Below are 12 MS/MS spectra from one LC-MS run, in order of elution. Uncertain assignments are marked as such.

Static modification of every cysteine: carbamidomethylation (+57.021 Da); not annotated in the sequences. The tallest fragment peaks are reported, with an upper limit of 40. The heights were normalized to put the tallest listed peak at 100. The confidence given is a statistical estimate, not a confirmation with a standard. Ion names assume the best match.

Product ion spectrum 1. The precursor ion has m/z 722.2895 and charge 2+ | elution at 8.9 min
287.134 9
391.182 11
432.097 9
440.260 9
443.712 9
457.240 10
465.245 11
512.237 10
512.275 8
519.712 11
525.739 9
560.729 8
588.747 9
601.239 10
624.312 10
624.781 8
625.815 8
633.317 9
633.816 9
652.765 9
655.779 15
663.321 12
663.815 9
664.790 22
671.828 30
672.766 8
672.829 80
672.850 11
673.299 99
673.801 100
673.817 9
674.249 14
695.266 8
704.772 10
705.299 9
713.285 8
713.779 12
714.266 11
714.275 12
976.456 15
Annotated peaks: 673.299 [precursor-H3PO4++]; 673.801 [precursor-H3PO4++ isotope]; 713.285 [precursor-H2O++]; 713.779 [precursor-NH3++]; 714.275 [precursor-NH3++ isotope]; 976.456 [y8]
Sequences that fit:
  NEGS(+79.97)PSPRQS(+79.97)PK (speculative, 30%)
  NEGS(+79.97)PS(+79.97)PRQSPK (speculative, 25%)
Observed mass: 1442.564 Da

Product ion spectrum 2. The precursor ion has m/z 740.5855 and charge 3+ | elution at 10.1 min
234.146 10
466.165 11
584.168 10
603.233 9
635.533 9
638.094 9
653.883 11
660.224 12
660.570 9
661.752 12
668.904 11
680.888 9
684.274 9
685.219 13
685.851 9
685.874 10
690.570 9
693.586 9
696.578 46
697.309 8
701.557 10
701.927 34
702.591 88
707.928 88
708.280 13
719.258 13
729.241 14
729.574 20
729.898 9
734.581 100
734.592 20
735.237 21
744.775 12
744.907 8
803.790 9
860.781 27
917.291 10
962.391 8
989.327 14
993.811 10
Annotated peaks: 234.146 [y2]; 661.752 [y10++]; 707.928 [precursor-H3PO4+++]; 719.258 [y11++]; 734.581 [precursor-H2O+++]; 917.291 [y14++]; 989.327 [y16++]; 993.811 [b16++]
Sequences that fit:
  QNGSNDS(+79.97)DRY(+79.97)SDNEEDSK (tentative, 45%)
  QNGS(+79.97)NDSDRY(+79.97)SDNEEDSK (speculative, 30%)
Observed mass: 2218.735 Da

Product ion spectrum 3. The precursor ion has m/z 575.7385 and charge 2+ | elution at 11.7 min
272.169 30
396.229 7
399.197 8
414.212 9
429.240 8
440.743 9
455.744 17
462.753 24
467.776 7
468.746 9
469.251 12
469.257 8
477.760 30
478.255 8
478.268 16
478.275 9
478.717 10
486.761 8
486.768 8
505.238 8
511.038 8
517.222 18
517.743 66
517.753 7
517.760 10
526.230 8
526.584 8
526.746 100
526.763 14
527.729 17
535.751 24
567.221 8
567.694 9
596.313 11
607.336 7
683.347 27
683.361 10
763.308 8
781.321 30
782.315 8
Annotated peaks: 272.169 [y2]; 414.212 [b4-H3PO4]; 526.746 [precursor-H3PO4++]; 567.221 [precursor-NH3++]; 781.321 [b7-H3PO4]
Sequences that fit:
  RS(+79.97)TSLSS(+79.97)PR (speculative, 30%)
  RSTS(+79.97)LSS(+79.97)PR (speculative, 25%)
  RSTSLS(+79.97)S(+79.97)PR (speculative, 15%)
  RST(+79.97)SLSS(+79.97)PR (speculative, 10%)
Observed mass: 1149.462 Da

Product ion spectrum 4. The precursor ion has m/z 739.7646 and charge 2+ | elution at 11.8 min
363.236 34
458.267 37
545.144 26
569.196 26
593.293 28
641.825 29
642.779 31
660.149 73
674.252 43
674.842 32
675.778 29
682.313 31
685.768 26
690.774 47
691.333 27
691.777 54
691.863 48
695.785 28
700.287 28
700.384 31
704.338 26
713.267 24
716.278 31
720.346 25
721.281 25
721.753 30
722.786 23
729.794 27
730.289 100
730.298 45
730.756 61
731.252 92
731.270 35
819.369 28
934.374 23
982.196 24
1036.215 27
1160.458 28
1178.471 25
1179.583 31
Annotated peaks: 660.149 [b5]; 690.774 [precursor-H3PO4++]; 704.338 [y5]; 730.756 [precursor-H2O++]; 731.252 [precursor-NH3++]; 819.369 [y6]; 934.374 [y7]; 1160.458 [y9-H2O]; 1178.471 [y9]
Sequences that fit:
  GY(+79.97)EDDDY(+79.97)VSKK (fair, 75%)
  GY(+79.97)EDDDYVS(+79.97)KK (speculative, 10%)
Observed mass: 1477.515 Da

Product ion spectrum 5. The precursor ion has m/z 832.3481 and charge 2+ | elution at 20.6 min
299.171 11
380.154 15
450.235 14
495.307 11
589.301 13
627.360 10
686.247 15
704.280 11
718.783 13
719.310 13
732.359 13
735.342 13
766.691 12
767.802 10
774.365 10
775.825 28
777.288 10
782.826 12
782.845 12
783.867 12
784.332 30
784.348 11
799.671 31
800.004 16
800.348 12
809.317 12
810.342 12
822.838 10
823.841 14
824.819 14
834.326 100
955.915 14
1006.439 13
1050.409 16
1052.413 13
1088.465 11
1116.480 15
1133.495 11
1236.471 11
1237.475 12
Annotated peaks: 299.171 [b3]; 718.783 [y14++]; 823.841 [precursor-NH3++]; 1050.409 [y10]; 1236.471 [y12]; 1237.475 [y12 isotope]
Sequences that fit:
  NLAEDASSTEAAGGY(+79.97)K (tentative, 55%)
  NLAEDASS(+79.97)TEAAGGYK (speculative, 15%)
  NLAEDAS(+79.97)STEAAGGYK (speculative, 10%)
  NLAEDASST(+79.97)EAAGGYK (speculative, 5%)
Observed mass: 1662.682 Da

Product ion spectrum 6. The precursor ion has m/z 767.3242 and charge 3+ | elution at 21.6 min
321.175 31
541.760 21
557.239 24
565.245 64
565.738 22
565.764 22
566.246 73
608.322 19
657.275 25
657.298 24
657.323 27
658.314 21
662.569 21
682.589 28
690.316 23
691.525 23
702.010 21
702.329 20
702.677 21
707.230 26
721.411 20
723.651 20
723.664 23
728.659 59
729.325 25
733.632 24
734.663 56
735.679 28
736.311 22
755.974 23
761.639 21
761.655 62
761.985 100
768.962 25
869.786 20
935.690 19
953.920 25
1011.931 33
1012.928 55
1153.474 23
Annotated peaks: 321.175 [y3]; 565.245 [y10++]; 608.322 [y6]; 657.275 [y12++]; 734.663 [precursor-H3PO4+++]; 761.639 [precursor-NH3+++]; 1011.931 [y18++]; 1153.474 [b10-H2O]
Sequences that fit:
  YNTEGRVS(+79.97)PSPS(+79.97)QESLSSSK (tentative, 40%)
  YNTEGRVS(+79.97)PS(+79.97)PSQESLSSSK (speculative, 15%)
  YNTEGRVSPS(+79.97)PS(+79.97)QESLSSSK (speculative, 10%)
  YNTEGRVS(+79.97)PSPSQES(+79.97)LSSSK (speculative, 5%)
Observed mass: 2298.951 Da

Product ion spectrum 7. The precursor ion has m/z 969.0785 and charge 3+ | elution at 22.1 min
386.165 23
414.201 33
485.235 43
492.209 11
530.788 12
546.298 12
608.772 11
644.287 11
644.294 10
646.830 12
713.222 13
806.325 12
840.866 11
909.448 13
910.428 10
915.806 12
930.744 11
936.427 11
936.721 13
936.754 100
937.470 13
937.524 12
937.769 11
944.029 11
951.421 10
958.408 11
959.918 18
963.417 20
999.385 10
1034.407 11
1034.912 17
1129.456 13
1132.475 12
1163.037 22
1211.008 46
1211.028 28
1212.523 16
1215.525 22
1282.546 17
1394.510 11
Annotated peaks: 386.165 [internal NEAA]; 414.201 [b4]; 485.235 [b5]; 546.298 [y5]; 806.325 [y16++]; 910.428 [b19-H3PO4++]; 936.427 [precursor-H3PO4+++]; 963.417 [precursor-NH3+++]; 1211.008 [y23++]; 1215.525 [y12]
Sequences that fit:
  VNEAAPEKPQDDS(+79.97)GTAGGISS(+79.97)TSASVNR (speculative, 15%)
  VNEAAPEKPQDDS(+79.97)GTAGGISSTS(+79.97)ASVNR (speculative, 10%)
  VNEAAPEKPQDDS(+79.97)GTAGGIS(+79.97)STSASVNR (speculative, 5%)
  VNEAAPEKPQDDSGT(+79.97)AGGISS(+79.97)TSASVNR (speculative, 5%)
Observed mass: 2904.214 Da

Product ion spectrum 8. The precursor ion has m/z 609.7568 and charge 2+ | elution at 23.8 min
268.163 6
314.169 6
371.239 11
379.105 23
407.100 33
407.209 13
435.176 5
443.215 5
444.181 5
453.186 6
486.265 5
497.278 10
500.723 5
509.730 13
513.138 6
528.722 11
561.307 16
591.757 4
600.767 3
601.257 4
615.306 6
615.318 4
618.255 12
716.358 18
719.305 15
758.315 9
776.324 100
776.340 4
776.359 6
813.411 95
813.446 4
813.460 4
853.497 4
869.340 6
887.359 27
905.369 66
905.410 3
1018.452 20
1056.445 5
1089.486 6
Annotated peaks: 776.359 [b7]; 905.410 [b8]
Sequences that fit:
  FNTENLGES(+79.97)K (tentative, 60%)
Observed mass: 1217.499 Da

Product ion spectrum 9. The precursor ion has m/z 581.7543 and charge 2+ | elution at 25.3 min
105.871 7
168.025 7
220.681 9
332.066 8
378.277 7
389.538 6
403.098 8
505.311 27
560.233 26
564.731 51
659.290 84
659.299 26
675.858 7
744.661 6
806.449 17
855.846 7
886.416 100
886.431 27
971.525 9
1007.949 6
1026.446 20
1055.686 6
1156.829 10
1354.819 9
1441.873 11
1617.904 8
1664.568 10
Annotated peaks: 560.233 [y4]; 659.290 [y5]; 886.416 [y7]
Sequences that fit:
  M(+15.99)ENLVAY(+79.97)AR (good, 90%)
Chemical formula: C46H76N13O18PS | Observed mass: 1161.494 Da

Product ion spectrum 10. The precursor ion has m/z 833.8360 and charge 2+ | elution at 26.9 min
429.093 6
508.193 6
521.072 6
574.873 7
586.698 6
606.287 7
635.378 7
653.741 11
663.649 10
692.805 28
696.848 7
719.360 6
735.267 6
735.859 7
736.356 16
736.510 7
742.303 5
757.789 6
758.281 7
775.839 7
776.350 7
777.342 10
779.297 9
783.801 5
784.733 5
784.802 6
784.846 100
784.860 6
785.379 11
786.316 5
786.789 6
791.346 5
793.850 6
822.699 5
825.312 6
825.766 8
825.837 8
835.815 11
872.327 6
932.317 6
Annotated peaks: 508.193 [b4]; 606.287 [y6]; 692.805 [y12-H3PO4++]; 719.360 [y7]; 784.846 [precursor-H3PO4++]; 825.312 [precursor-NH3++]
Sequences that fit:
  SPS(+79.97)RS(+79.97)SWLSTEGGR (speculative, 25%)
  SPS(+79.97)RSS(+79.97)WLSTEGGR (speculative, 20%)
  SPSRS(+79.97)S(+79.97)WLSTEGGR (speculative, 15%)
  S(+79.97)PSRS(+79.97)SWLSTEGGR (speculative, 5%)
Observed mass: 1665.657 Da

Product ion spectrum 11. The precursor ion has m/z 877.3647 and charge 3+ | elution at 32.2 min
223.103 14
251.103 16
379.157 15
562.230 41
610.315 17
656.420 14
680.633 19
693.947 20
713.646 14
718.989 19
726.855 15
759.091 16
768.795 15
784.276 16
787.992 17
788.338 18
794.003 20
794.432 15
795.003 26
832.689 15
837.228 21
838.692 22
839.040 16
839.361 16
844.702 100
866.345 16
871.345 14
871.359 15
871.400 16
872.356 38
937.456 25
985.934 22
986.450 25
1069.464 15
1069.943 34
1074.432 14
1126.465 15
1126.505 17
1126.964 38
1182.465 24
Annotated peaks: 251.103 [b2]; 379.157 [b3]; 562.230 [b5-H3PO4]; 726.855 [y12-NH3++]; 844.702 [precursor-H3PO4+++]; 871.359 [precursor-H2O+++]; 985.934 [y17++]; 1126.465 [y19++]; 1126.964 [y19++ isotope]
Sequences that fit:
  SYQNS(+79.97)PSSDDGIRPLPEY(+79.97)STEK (speculative, 30%)
  SYQNS(+79.97)PSS(+79.97)DDGIRPLPEYSTEK (speculative, 10%)
  SYQNS(+79.97)PSSDDGIRPLPEYS(+79.97)TEK (speculative, 5%)
  SYQNS(+79.97)PS(+79.97)SDDGIRPLPEYSTEK (speculative, 5%)
Observed mass: 2629.072 Da

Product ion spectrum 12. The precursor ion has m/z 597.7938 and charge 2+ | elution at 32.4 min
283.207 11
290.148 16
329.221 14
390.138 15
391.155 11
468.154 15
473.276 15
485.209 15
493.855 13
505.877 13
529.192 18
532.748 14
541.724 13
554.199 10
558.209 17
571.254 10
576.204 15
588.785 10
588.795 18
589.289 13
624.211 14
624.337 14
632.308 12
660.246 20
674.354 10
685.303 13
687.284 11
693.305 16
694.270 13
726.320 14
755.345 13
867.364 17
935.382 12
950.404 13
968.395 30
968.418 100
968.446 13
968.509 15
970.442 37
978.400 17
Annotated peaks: 532.748 [y8-NH3++]; 571.254 [b4]; 588.785 [precursor-H2O++]; 589.289 [precursor-NH3++]; 624.337 [y5]; 685.303 [b5]; 867.364 [y6]; 950.404 [y7-H2O]; 968.418 [y7]
Sequences that fit:
  LLTY(+79.97)NSLYK (tentative, 60%)
  LLTYNSLY(+79.97)K (speculative, 35%)
Observed mass: 1193.573 Da

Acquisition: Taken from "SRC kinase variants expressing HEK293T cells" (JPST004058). Sampled organism(s): Homo sapiens. Experimental condition: strain: HEK293T; material: cell lysate; extract: TiO2 phosphopeptide enrichment. Protein digestion was performed with trypsin.